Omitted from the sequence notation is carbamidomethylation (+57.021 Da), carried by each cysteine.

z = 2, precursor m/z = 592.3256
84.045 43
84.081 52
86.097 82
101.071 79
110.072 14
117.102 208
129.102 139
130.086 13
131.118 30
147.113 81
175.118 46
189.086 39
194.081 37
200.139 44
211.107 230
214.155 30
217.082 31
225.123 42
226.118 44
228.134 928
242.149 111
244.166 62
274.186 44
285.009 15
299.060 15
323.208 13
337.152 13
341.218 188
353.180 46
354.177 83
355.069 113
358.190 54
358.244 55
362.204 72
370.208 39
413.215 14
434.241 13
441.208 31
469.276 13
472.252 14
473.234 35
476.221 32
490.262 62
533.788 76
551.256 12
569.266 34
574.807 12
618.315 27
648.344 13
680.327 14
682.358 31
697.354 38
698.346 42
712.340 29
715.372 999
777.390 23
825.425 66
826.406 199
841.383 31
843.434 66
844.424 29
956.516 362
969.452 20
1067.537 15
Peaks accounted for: 147.113 y1 +K | 362.204 y3 +SQ | 490.262 y4 +Q | 618.315 y5 +Q | 715.372 y6 +P | 358.190 y6 2+ | 843.434 y7 +Q | 956.516 y8 +L | 228.134 b2 +VQ | 341.218 b3 +L | 469.276 b4 +Q | 129.102 y1-H2O | 130.086 y1-NH3 | 472.252 y4-H2O | 473.234 y4-NH3 | 698.346 y6-NH3 | 825.425 y7-H2O | 826.406 y7-NH3 | 413.215 y7-H2O 2+ | 1067.537 y9-NH3 | 533.788 y9-H2O 2+ | 211.107 b2-NH3 | 323.208 b3-H2O | 200.139 a2 | 214.155 int. QL-CO | 226.118 int. QP | 242.149 int. QL | 354.177 int. QPQ | 370.208 int. QLQ | 441.208 int. PQQS | 569.266 int. PQQSQ | 84.045 Q-NH3 immonium | 84.081 K-NH3 immonium | 86.097 L/I immonium | 101.071 Q immonium
Likeliest peptide: VQLQPQQSQK (confidence 99%)
PTMs: none; Chemical formula: C50H86N16O17; Calculated monoisotopic mass: 1182.6357 Da; Precursor error: +0.8 ppm; Explained intensity: 80%; Bonds covered: 7 of 9; Precursor neutral mass: 1182.637 Da; Order not fixed by the main ion series: V1-Q2, S8-Q9

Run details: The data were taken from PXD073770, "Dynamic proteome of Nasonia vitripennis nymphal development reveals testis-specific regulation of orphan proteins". The specimen is from Nasonia vitripennis. Digestion enzyme: trypsin. Acquired on Q Exactive HF.